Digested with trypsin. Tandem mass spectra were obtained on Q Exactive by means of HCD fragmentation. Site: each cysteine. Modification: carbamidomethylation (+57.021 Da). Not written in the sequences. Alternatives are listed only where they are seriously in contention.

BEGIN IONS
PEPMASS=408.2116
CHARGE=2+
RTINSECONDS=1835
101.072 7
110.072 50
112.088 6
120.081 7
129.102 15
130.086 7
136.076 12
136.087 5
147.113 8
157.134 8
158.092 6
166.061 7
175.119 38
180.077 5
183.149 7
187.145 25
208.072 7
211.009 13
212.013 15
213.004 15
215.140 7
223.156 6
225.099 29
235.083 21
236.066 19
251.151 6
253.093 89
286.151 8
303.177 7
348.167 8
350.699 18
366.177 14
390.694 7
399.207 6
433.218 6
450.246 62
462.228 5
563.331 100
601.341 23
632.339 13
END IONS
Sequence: HDLAGFR, tentative or DHLAGFR, doubtful
Ion assignments for the leading candidate: 110.072 is imm. H; 112.088 is imm. R-NH3; 120.081 is imm. F; 158.092 is y1-NH3; 175.119 is y1; 225.099 is a2; 235.083 is b2-H2O; 253.093 is b2; 348.167 is b3-H2O; 366.177 is b3; 399.207 is p-H2O^2; 433.218 is y4-NH3; 450.246 is y4; 563.331 is y5